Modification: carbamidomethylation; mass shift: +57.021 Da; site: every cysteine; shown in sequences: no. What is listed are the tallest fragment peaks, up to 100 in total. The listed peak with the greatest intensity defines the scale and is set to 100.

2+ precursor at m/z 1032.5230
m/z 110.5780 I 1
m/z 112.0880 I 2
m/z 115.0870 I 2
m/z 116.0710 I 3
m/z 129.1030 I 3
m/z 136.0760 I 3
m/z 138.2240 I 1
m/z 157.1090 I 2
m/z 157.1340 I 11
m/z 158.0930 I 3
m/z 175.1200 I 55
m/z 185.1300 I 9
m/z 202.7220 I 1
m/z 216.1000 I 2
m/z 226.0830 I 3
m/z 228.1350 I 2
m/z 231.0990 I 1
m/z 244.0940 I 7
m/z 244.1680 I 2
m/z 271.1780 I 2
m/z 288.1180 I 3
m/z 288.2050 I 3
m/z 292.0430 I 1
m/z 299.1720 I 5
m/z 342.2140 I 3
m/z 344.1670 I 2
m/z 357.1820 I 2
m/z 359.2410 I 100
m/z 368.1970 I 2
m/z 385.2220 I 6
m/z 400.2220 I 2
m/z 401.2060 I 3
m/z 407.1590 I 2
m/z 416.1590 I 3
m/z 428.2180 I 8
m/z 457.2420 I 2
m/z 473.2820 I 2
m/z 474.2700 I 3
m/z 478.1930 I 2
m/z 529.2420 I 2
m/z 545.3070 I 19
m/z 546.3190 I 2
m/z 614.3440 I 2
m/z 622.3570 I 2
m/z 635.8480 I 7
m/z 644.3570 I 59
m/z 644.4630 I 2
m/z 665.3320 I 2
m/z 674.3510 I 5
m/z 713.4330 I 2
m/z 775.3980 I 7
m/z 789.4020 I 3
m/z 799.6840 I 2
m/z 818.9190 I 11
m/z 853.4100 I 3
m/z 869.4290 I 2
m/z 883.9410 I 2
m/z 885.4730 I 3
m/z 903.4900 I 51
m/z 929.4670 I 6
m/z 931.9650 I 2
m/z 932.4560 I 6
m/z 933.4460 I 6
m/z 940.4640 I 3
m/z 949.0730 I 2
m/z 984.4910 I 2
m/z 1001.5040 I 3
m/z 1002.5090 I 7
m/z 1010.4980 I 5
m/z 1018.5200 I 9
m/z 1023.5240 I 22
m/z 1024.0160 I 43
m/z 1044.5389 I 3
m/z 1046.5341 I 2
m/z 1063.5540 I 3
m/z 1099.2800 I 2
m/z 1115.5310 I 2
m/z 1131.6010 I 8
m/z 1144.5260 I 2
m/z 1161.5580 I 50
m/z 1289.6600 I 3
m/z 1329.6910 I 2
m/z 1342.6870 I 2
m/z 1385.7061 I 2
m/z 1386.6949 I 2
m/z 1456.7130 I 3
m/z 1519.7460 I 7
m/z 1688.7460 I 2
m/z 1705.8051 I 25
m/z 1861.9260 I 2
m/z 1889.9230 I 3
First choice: ALNEYADRLDKTEADAIR [99%]
Modifications: none; Error: +1.5 ppm; Intensity explained: 85%; Bonds covered: 14 of 17; Protein's organism: Neurospora crassa; Measured neutral mass: 2063.031 Da; Residues whose order the peaks leave open: A1-L2, Y5-D7
Fragment annotation:
- 112.09: immonium R-NH3
- 136.08: immonium Y
- 157.11: y(1)-H2O
- 157.13: a(2)
- 158.09: y(1)-NH3
- 175.12: y(1)
- 185.13: b(2)
- 216.10: internal NE-CO
- 226.08: internal NE-H2O
- 228.14: internal LN
- 231.10: internal TE
- 244.09: internal NE
- 271.18: a(3)
- 288.21: y(2)
- 299.17: b(3)
- 342.21: y(3)-NH3
- 359.24: y(3)
- 385.22: internal DRL
- 400.22: a(4)
- 407.16: internal NEY
- 428.22: b(4)
- 457.24: y(4)-NH3
- 474.27: y(4)
- 478.19: internal NEYA
- 545.31: y(5)
- 635.85: y(11)-NH3²⁺
- 644.36: y(11)²⁺
- 674.35: y(6)
- 775.40: y(7)
- 818.92: y(14)²⁺
- 853.41: b(15)²⁺
- 885.47: y(8)-H2O
- 903.49: y(8)
- 933.45: b(8)
- 940.46: y(16)²⁺
- 1001.50: y(9)-NH3
- 1018.52: y(9)
- 1023.52: p-H2O²⁺
- 1024.02: p-NH3²⁺
- 1046.53: b(9)
- 1131.60: y(10)
- 1144.53: b(10)-NH3
- 1161.56: b(10)
- 1289.66: b(11)
- 1385.71: y(12)-NH3
- 1519.75: b(13)
- 1705.81: b(15)
- 1861.93: y(16)-H2O
- 1889.92: b(17)

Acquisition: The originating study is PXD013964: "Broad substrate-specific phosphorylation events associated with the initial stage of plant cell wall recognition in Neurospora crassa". Species sampled: Neurospora crassa. Experimental condition: strain: FGSC 2489; genotype: wild type; medium: Vogel's salts, pre-grown on 2% sucrose; treatment: cellobiose; dose: 0.5%; time: 2 minute. Proteins were digested with trypsin. Tandem mass spectra were obtained on Q Exactive.